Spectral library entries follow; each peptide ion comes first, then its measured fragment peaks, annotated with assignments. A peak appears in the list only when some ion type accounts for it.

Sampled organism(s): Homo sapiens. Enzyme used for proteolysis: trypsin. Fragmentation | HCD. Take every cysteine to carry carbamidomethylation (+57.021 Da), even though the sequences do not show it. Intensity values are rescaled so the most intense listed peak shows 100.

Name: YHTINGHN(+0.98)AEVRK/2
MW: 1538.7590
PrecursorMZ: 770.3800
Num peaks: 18
129.103 9 y1-H2O
130.087 26 y1-NH3
147.113 8 y1
273.135 8 a2
301.129 100 b2
384.167 9 b3-H2O
402.176 29 b3
402.282 23 y3
602.365 55 y5
620.326 9 y11^2
697.342 9 b12^2
717.393 31 y6
761.372 39 parent-H2O^2
761.879 76 parent-NH3^2
911.482 22 y8
1025.516 25 y9
1222.635 8 y11-NH3
1239.650 31 y11
Confidence: 90%

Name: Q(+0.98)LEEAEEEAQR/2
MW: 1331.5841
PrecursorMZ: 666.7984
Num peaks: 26
102.055 60 a1
175.119 31 y1
183.076 6 int. EA-H2O
201.087 7 int. EA
215.138 100 a2
225.122 38 b2-H2O
241.081 27 int. EE-H2O
243.132 31 b2
259.091 36 int. EE
303.174 7 y2
312.117 16 int. EEA-H2O
330.130 12 int. EEA
354.167 26 b3-H2O
372.174 16 b3
374.214 33 y3
483.208 7 b4-H2O
503.254 24 y4
632.296 46 y5
743.322 8 y6-H2O
761.344 53 y6
832.375 56 y7
943.415 7 y8-H2O
961.419 33 y8
1072.458 4 y9-H2O
1073.430 4 y9-NH3
1090.462 44 y9
Confidence: 99%

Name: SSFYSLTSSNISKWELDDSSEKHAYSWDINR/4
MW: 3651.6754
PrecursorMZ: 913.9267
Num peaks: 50
110.071 9 immonium H
120.081 100 immonium F
136.075 24 immonium Y
147.076 13 a2
159.090 6 immonium W
173.128 7 int. SL-CO
175.071 12 b2
175.118 5 y1
201.123 6 int. SL
207.112 11 int. SF-CO
235.107 5 int. SF
251.103 5 int. YS
283.143 20 int. FY-CO
304.128 56 b3-H2O
311.136 6 int. FY
322.138 24 b3
380.159 5 int. SFY-H2O
398.168 6 int. SFY
402.245 12 y3
457.208 6 a4
467.191 4 b4-H2O
485.201 6 b4
572.236 4 b5
581.275 13 y9^2
645.320 5 y10^2
703.354 6 y5
753.353 4 y12^2
790.377 10 y6
796.872 13 y13^2
854.379 5 y14^2
854.885 10 y14^2 iso1
898.426 5 y22^3
911.904 7 y15^2
927.438 7 y23^3
953.443 15 y7
956.451 21 y24^3
968.438 13 y16^2
990.132 34 y25^3
1024.477 19 y8
1027.824 18 y26^3
1032.964 9 y17^2
1056.824 50 y27^3
1111.178 25 y28^3
1111.512 58 y28^3 iso1
1126.002 12 y18^2
1126.505 19 y18^2 iso1
1160.203 4 b30^3
1160.548 12 b30^3 iso1
1161.532 24 y9
1233.579 13 y20^2
Confidence: 99%